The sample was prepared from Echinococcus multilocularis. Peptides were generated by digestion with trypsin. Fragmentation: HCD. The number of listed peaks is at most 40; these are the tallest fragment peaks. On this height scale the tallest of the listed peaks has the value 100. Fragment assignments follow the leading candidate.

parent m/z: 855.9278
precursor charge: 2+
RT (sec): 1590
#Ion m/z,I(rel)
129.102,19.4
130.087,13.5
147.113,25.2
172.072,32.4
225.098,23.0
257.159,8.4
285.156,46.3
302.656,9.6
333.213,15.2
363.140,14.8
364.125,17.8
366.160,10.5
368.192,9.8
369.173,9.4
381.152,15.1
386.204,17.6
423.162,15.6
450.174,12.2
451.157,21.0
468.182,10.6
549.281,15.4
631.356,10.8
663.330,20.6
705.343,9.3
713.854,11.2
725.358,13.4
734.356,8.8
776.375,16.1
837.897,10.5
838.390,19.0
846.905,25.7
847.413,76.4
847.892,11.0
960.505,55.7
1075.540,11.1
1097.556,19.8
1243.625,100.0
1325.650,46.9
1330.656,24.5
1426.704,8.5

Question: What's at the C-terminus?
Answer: K, that is, lysine.

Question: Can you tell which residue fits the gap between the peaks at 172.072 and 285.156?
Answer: That is a gap of 113.084, so it matches leucine or isoleucine (L/I) (residue mass 113.084).

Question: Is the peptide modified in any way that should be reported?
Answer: No, there is none to report.

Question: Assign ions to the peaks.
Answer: 147.113 is y1 +K, 333.213 is y3 +SV, 705.343 is y6 +QED, 776.375 is y7 +A, 847.413 is y8 +A, 960.505 is y9 +L, 1097.556 is y10 +H, 549.281 is y10(2+), 1325.650 is y12 +PM, 663.330 is y12(2+), 1426.704 is y13 +T, 713.854 is y13(2+), 172.072 is b2 +NG, 285.156 is b3 +L, 386.204 is b4 +T, 129.102 is y1-H2O, 130.087 is y1-NH3, 368.192 is b4-H2O, 369.173 is b4-NH3, 257.159 is a3, 366.160 is int. PMH

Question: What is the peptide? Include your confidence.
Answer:
- NGLTPMHLAAQEDSVK, 99%

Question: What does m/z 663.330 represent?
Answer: m/z 663.330 represents y12(2+), namely the last 12 residues (PMHLAAQEDSVK), charge 2+.

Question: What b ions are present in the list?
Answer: b2, b3 and b4.

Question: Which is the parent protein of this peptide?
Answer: Ankyrin: unc (EmuJ_001107000, A0A068YJ55), residues 679 to 694.